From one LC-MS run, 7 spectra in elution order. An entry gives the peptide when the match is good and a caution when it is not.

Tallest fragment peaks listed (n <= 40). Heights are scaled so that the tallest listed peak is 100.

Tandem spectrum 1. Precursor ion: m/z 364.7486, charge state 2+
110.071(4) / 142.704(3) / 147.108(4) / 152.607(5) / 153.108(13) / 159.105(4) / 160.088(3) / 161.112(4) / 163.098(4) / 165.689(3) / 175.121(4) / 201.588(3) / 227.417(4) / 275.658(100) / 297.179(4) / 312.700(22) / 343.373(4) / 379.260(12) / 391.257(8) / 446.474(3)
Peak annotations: no assignments
Interpretation: no reliable match
Observed mass: 727.483 Da

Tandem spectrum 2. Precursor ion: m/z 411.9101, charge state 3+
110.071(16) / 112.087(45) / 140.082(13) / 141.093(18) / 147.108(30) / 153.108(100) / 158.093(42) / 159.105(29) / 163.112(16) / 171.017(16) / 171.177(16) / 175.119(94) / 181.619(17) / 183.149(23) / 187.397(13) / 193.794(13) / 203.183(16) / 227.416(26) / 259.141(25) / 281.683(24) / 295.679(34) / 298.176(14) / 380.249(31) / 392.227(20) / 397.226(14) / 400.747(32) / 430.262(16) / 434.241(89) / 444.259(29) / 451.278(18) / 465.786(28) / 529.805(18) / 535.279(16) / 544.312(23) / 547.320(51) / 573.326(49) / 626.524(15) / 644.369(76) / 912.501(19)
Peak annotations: 175.119 = y1 | 434.241 = y4 | 547.320 = y5 | 644.369 = y6 | 295.679 = b2²⁺ | 400.747 = b4²⁺ | 444.259 = b5²⁺ | 158.093 = y1-NH3 | 259.141 = y2-NH3 | 392.227 = y7-NH3²⁺ | 573.326 = b2-NH3 | 298.176 = internal PLS | 112.087 = imm(R-NH3)
Interpretation: [+304.2054]-ERPLSATR [very likely, 85%]
Modifications: an iTRAQ 8-plex tag on the N-terminus; Precursor mass error: -4.8 ppm; Explained intensity: 51%; Cleavages seen: 5 of 7; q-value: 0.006; Observed mass: 1232.708 Da

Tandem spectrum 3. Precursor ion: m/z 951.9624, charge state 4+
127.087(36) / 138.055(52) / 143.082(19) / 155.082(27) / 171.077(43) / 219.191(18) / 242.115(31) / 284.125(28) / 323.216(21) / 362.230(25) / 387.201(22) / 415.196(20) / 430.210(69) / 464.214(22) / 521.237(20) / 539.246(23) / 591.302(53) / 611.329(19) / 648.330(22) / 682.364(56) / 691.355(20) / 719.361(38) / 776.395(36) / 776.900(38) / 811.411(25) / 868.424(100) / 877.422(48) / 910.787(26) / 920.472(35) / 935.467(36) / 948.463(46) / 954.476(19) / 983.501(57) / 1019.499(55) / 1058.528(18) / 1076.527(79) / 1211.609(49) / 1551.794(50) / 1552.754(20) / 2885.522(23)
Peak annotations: no assignments
Interpretation: no peptide assigned
Observed mass: 3803.820 Da

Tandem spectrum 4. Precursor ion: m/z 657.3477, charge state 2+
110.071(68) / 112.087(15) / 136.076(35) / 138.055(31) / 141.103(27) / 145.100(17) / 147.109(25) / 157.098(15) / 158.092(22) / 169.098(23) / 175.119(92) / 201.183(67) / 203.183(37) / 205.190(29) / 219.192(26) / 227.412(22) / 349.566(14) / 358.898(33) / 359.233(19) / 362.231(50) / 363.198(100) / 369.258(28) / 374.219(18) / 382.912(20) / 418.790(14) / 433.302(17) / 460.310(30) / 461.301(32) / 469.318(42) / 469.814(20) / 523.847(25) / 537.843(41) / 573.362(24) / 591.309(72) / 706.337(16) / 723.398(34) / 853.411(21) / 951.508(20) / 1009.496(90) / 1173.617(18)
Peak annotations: 175.119 = y1 | 363.198 = y3 | 591.309 = y5 | 706.337 = y6 | 853.411 = y7 | 362.231 = b1 | 461.301 = b2 | 723.398 = b4 | 951.508 = b6 | 158.092 = y1-NH3 | 112.087 = imm(R-NH3)
Interpretation: [+304.2054]-GVFDLDSTR [very likely, 90%]
Modifications: an iTRAQ 8-plex tag on the N-terminus; Precursor mass error: -9.2 ppm; Explained intensity: 35%; Cleavages seen: 6 of 8; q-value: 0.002; Observed mass: 1312.681 Da

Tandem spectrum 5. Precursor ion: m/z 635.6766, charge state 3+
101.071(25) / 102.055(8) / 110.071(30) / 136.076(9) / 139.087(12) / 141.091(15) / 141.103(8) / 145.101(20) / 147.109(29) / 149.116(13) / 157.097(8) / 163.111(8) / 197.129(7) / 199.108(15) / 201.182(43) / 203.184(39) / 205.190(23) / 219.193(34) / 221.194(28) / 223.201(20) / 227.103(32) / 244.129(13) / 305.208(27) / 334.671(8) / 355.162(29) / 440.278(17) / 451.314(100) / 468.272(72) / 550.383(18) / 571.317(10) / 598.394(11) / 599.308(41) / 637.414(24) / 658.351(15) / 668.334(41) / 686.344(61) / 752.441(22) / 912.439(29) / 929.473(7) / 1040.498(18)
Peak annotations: 451.314 = y1 | 550.383 = y2 | 637.414 = y3 | 752.441 = y4 | 468.272 = b1 | 599.308 = b2 | 686.344 = b3 | 912.439 = b5 | 1040.498 = b6 | 668.334 = b3-H2O | 440.278 = a1 | 571.317 = a2 | 658.351 = a3 | 199.108 = internal PE-CO | 227.103 = internal PE | 101.071 = imm(Q) | 102.055 = imm(E) | 136.076 = imm(Y) | 305.208 = whole tag
Interpretation: [+304.2054]-YMSPEQLDSVK[+304.2054] [near certain, 99%]
Modifications: an iTRAQ 8-plex tag on the N-terminus and an iTRAQ 8-plex tag on K11; Precursor mass error: -5.0 ppm; Explained intensity: 59%; Cleavages seen: 9 of 10; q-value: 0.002; Organism: Capra hircus; Observed mass: 1904.008 Da

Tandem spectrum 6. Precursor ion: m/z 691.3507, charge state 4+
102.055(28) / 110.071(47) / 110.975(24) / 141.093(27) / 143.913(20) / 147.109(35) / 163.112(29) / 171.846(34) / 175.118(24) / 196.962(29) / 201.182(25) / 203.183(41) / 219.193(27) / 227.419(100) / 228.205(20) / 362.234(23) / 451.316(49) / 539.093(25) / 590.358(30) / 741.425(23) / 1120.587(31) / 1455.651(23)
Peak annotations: no assignments
Interpretation: not identified
Observed mass: 2761.374 Da

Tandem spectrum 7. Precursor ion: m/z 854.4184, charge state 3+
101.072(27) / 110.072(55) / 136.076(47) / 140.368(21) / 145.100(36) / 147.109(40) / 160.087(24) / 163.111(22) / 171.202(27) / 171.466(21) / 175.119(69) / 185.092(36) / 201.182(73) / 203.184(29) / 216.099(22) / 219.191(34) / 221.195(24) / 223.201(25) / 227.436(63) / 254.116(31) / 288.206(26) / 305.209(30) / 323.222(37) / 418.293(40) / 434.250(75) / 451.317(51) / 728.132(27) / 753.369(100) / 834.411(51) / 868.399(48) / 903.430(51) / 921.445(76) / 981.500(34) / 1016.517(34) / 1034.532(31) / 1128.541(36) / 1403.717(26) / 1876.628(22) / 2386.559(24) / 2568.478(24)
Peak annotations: 175.119 = y1 | 288.206 = y2 | 753.369 = y6 | 868.399 = y7 | 981.500 = y8 | 1128.541 = y9 | 434.250 = b1 | 834.411 = b5 | 921.445 = b6 | 1034.532 = b7 | 903.430 = b6-H2O | 1016.517 = b7-H2O | 185.092 = internal PS | 216.099 = internal SQ | 101.072 = imm(Q) | 136.076 = imm(Y)
Interpretation: [+304.2054]-ELGDDSLPSSQFLDGMNYLR [near certain, 99%]
Modifications: an iTRAQ 8-plex tag on the N-terminus; Precursor mass error: -3.5 ppm; Explained intensity: 49%; Cleavages seen: 10 of 19; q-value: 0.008; Observed mass: 2560.233 Da

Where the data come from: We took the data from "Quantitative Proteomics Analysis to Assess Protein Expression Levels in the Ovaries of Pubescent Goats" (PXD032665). Sample organism: Capra hircus. Sample conditions: strain: Anhui white goat; material: ovary; itraq mix: prepubertal and pubertal ovaries. Proteolysis: trypsin. Acquisition instrument: Q Exactive HF.